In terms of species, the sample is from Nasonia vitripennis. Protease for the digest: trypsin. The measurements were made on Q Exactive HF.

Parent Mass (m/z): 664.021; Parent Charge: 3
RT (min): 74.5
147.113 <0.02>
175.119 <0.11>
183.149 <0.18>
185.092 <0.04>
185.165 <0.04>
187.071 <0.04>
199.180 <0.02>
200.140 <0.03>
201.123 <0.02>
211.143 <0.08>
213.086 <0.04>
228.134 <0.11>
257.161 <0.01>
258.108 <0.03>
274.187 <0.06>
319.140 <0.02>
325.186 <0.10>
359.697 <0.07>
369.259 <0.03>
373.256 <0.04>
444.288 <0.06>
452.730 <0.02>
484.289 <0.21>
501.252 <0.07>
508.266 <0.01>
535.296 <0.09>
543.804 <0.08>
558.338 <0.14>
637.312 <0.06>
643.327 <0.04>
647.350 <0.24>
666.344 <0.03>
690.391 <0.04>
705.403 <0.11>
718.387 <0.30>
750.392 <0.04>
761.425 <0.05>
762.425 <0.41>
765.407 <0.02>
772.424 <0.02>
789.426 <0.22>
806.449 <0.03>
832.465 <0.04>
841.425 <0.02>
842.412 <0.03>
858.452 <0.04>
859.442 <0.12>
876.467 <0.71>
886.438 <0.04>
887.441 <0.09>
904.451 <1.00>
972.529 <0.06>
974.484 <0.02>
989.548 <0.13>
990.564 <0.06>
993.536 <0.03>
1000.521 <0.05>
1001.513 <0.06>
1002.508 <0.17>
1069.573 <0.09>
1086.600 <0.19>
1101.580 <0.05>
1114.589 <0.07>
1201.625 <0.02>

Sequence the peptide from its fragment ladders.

Precursor m/z 664.021, charge 3+, neutral mass 1989.041 Da.

y ladder, starting at 19.018 for water plus a proton, read from the C-terminus:
y1 175.119: +156.101 = R
y2 274.187: +99.068 = V
y3 373.256: +99.069 = V
y4 444.288: +71.032 = A
y5 558.338: +114.050 = N
y6 705.403: +147.065 = F
y7 762.425: +57.022 = G
y8 876.467: +114.042 = N
y9 989.548: +113.081 = L/I
y10 1086.600: +97.052 = P
y11 1201.625: +115.025 = D
Whole peptide (MH+) minus the last y ion: 788.42 = a stretch of undetermined residues

b ladder, read from the N-terminal end, beginning with a proton (1.007):
b? 369.259: +368.252 = a stretch of undetermined residues
b? 484.289: +115.030 = D
b? 647.350: +163.061 = Y
b? 718.387: +71.037 = A
b? 789.426: +71.039 = A
b? 904.451: +115.025 = D
b? 1001.513: +97.062 = P
b? 1114.589: +113.076 = L/I

The steps fix {368.252}DYAADPLNGFNAVVR, where a mass stands for residues that they leave open. Any L could be I.

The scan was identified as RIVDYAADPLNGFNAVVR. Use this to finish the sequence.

368.252 = RIV (calculated 368.254)
Calculated mass 1989.043 Da; observed 1989.041 Da.

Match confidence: confident, 99%
Assignments: 175.119 -> y1; 183.149 -> int. PL-CO; 185.092 -> int. DP-CO; 187.071 -> int. AD; 200.140 -> int. LN-CO; 211.143 -> int. PL; 213.086 -> int. DP; 228.134 -> int. LN; 257.161 -> y2-NH3; 258.108 -> int. AAD; 274.187 -> y2; 319.140 -> int. NGF; 325.186 -> int. PLN; 359.697 -> b6 2+; 369.259 -> b3; 373.256 -> y3; 444.288 -> y4; 452.730 -> b8 2+; 484.289 -> b4; 501.252 -> b9 2+; 535.296 -> y10-NH3 2+; 543.804 -> y10 2+; 558.338 -> y5; 643.327 -> b12 2+; 647.350 -> b5; 690.391 -> a6; 705.403 -> y6; 718.387 -> b6; 761.425 -> a7; 762.425 -> y7; 789.426 -> b7; 859.442 -> y8-NH3; 876.467 -> y8; 886.438 -> b8-H2O; 904.451 -> b8; 972.529 -> y9-NH3; 989.548 -> y9; 1001.513 -> b9; 1069.573 -> y10-NH3; 1086.600 -> y10; 1114.589 -> b10; 1201.625 -> y11